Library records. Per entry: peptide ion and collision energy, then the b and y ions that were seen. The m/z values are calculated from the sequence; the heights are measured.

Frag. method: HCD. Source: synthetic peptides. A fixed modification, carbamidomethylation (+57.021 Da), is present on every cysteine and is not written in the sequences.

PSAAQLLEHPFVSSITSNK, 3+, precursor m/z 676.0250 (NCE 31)
  131.081   0.06 [y2^2]
  147.113   0.88 [y1]
  185.092   0.61 [b2]
  256.129   0.48 [b3]
  261.156   0.64 [y2]
  327.166   0.40 [b4]
  348.188   0.32 [y3]
  449.235   0.35 [y4]
  455.225   0.27 [b5]
  474.251   0.27 [b9^2]
  522.777   0.03 [b10^2]
  540.290   0.45 [y10^2]
  562.320   0.07 [y5]
  568.309   0.28 [b6]
  596.311   0.08 [b11^2]
  608.820   0.08 [y11^2]
  645.846   0.16 [b12^2]
  649.352   0.11 [y6]
  673.341   0.04 [y12^2]
  681.393   0.06 [b7]
  689.362   0.14 [b13^2]
  729.883   0.19 [y13^2]
  732.878   0.02 [b14^2]
  736.384   0.37 [y7]
  786.425   0.34 [y14^2]
  810.436   0.19 [b8]
  835.452   0.30 [y8]
  850.454   0.35 [y15^2]
  885.973   0.39 [y16^2]
  921.491   0.60 [y17^2]
  947.495   0.29 [b9]
  965.007   0.73 [y18^2]
  982.520   0.28 [y9]
  1044.547   0.03 [b10]
  1079.573   1.00 [y10]
  1191.616   0.01 [b11]
  1216.632   0.23 [y11]
  1290.684   0.01 [b12]
  1345.675   0.12 [y12]
  1458.759   0.14 [y13]
  1464.748   0.01 [b14]
  1765.912   0.01 [b17]

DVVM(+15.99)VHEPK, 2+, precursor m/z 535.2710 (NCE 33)
  147.113   0.72 [y1]
  215.103   1.00 [b2]
  244.166   0.94 [y2]
  314.171   0.26 [b3]
  373.208   0.18 [y3]
  378.689   0.17 [y6^2]
  428.223   0.63 [y7^2]
  461.206   0.26 [b4]
  462.218   0.05 [b8^2]
  477.758   0.08 [y8^2]
  510.267   0.36 [y4]
  560.275   0.07 [b5]
  609.336   0.43 [y5]
  697.334   0.13 [b6]
  756.371   0.74 [y6]
  826.376   0.26 [b7]
  923.429   0.05 [b8]

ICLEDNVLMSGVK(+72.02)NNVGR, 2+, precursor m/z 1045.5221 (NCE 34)
  175.119   0.19 [y1]
  232.140   0.17 [y2]
  331.209   0.08 [y3]
  445.252   0.10 [y4]
  516.249   0.04 [b4]
  559.295   0.14 [y5]
  759.411   0.25 [y6]
  858.479   0.07 [y7]
  915.501   0.33 [y8]
  1002.533   0.72 [y9]
  1133.573   0.70 [y10]
  1246.657   1.00 [y11]
  1345.726   0.21 [y12]
  1459.769   0.18 [y13]
  1574.796   0.16 [y14]
  1703.838   0.06 [y15]
  1816.922   0.07 [y16]

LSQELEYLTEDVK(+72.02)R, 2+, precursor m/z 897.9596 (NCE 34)
  175.119   0.33 [y1]
  201.123   0.13 [b2]
  329.182   0.07 [b3]
  375.235   0.10 [y2]
  458.225   0.28 [b4]
  474.303   0.28 [y3]
  571.309   0.04 [b5]
  589.330   0.21 [y4]
  700.351   0.06 [b6]
  718.373   0.19 [y5]
  819.421   0.73 [y6]
  863.415   0.04 [b7]
  932.505   0.62 [y7]
  1077.546   0.03 [b9]
  1095.568   1.00 [y8]
  1206.589   0.12 [b10]
  1224.611   0.84 [y9]
  1337.695   0.50 [y10]
  1466.737   0.24 [y11]
  1594.796   0.03 [y12]

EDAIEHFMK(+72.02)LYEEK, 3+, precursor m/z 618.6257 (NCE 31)
  147.113   0.62 [y1]
  203.103   0.02 [y3^2]
  245.077   0.40 [b2]
  276.155   0.82 [y2]
  284.634   0.06 [y4^2]
  316.114   0.21 [b3]
  341.176   0.06 [y5^2]
  405.198   0.28 [y3]
  429.198   0.01 [b4]
  441.234   0.04 [y6^2]
  506.755   0.06 [y7^2]
  568.261   1.00 [y4]
  648.818   0.32 [y9^2]
  681.345   0.68 [y5]
  695.299   0.20 [b6]
  713.340   0.36 [y10^2]
  769.882   0.18 [y11^2]
  805.400   0.12 [y12^2]
  842.368   0.03 [b7]
  862.914   0.24 [y13^2]
  881.461   0.58 [y6]
  973.408   0.07 [b8]
  1012.502   0.33 [y7]
  1159.570   0.51 [y8]
  1296.629   0.03 [y9]